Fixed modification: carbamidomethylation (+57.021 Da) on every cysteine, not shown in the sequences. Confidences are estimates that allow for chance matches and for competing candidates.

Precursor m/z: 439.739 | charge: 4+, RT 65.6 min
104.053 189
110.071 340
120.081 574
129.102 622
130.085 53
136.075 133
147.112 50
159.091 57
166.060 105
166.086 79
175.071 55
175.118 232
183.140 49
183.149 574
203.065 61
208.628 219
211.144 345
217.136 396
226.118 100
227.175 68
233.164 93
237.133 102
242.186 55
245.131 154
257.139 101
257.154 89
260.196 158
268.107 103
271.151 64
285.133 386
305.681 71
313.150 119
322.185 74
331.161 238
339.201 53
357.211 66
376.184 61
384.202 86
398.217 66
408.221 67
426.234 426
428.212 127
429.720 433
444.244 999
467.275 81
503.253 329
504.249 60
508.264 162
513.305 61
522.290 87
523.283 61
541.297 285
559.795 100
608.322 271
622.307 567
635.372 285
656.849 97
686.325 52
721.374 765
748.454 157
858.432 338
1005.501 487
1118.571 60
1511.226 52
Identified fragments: 175.118 y1 +R | 322.185 y2 +F | 508.264 y3 +W | 622.307 y4 +N | 721.374 y5 +V | 858.432 y6 +H | 429.720 y6^2+ | 1005.501 y7 +F | 503.253 y7^2+ | 559.795 y8^2+ +I | 608.322 y9^2+ +P | 656.849 y10^2+ +P | 203.065 b2 +SD | 331.161 b3 +K | 166.086 b3^2+ | 444.244 b4 +L | 541.297 b5 +P | 271.151 b5^2+ | 313.150 b3-H2O | 426.234 b4-H2O | 523.283 b5-H2O | 175.071 a2 | 513.305 a5 | 183.149 internal-LP-CO | 211.144 internal-LP | 237.133 internal-HV | 242.186 internal-KL | 257.139 internal-FH-CO | 285.133 internal-FH | 357.211 internal-DKL | 384.202 internal-FHV | 398.217 internal-IFH | 110.071 imm H | 120.081 imm F | 159.091 imm W
Top hit: SDKLPPIFHVNWFR, probability 99%
Formula: C85H122N22O19 | Theoretical neutral mass: 1754.9257 Da | Explained intensity: 70% | Bonds covered: 12 of 13 | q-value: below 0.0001 | Order taken from the database: S1-D2

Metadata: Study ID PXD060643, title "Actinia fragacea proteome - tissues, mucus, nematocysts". This sample is of Actinia fragacea origin. Sample conditions: material: nematocysts; extract: SDT buffer protein extract, trypsin digest. Digestion of the proteins employed trypsin. The mass spectrometer used for acquisition was Q Exactive HF.